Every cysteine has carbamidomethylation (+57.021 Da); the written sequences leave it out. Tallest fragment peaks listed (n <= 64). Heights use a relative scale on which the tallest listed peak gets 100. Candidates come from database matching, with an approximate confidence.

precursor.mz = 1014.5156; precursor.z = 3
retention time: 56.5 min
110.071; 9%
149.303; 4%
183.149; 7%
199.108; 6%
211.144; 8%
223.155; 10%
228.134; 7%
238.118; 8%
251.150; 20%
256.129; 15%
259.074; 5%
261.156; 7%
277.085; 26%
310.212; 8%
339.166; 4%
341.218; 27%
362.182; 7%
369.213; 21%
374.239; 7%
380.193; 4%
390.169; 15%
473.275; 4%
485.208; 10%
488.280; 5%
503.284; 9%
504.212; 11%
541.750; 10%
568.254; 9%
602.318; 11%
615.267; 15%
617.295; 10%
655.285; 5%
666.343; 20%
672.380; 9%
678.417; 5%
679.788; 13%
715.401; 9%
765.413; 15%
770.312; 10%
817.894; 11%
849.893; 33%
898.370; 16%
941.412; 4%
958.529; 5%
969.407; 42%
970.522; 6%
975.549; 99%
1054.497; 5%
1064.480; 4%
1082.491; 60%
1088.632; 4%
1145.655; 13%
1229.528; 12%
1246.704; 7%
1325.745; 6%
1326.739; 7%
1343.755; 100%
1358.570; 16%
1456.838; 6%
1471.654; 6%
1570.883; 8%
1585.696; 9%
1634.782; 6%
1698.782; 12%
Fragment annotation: 110.071 immonium H, 183.149 int LP-CO, 199.108 int PT, 211.144 int LP, 223.155 a2, 228.134 int LN, 238.118 int PTG-H2O, 251.150 b2, 256.129 int PTG, 259.074 int M[Oxidation]E-H2O, 261.156 y2, 277.085 int M[Oxidation]E, 310.212 int PIV, 341.218 int LNL, 362.182 b3-H2O, 369.213 int LPTG, 374.239 y3, 380.193 b3, 390.169 int IM[Oxidation]E, 473.275 int PIVY, 485.208 b9^2+, 488.280 y8^2+, 503.284 y4, 504.212 int M[Oxidation]ELN, 541.750 b10^2+, 568.254 b5, 602.318 int PIVYE, 615.267 b11^2+, 655.285 b6, 666.343 y5, 672.380 y12^2+, 679.788 b12^2+, 715.401 int PIVYEL, 765.413 y6, 770.312 b7, 849.893 b15^2+, 898.370 b8, 941.412 a9, 958.529 y8-NH3, 969.407 b9, 975.549 y8, 1054.497 a10, 1064.480 b10-H2O, 1082.491 b10, 1088.632 y9, 1145.655 y10, 1229.528 b11, 1246.704 y11, 1325.745 y12-H2O, 1326.739 y12-NH3, 1343.755 y12, 1358.570 b12, 1456.838 y13, 1471.654 b13, 1570.883 y14, 1585.696 b14, 1634.782 b15-CH4SO, 1698.782 b15
Plausible peptides:
1. HLEGMSDQAIM[Oxidation]ELNLPTGIPIVYELNK, 0.99
Formula: C134H217N33O43S2; Monoisotopic mass: 3040.5249 Da; Matched intensity: 95%; Protein match: Phosphoglycerate mutase 2 (PGAM2, P15259); Taxon: Homo sapiens; Residues whose order the peaks leave open: H1-L2, G4-M5, P20-I21, N26-K27

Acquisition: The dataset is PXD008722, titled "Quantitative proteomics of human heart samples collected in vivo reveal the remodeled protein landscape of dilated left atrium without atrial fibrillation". Source species: Homo sapiens. The sample: material: right atrium biopsy; clinical group: mitral valve regurgitation; fraction: 4. The protease here was trypsin. MS instrument: Q Exactive | fragmentation: HCD.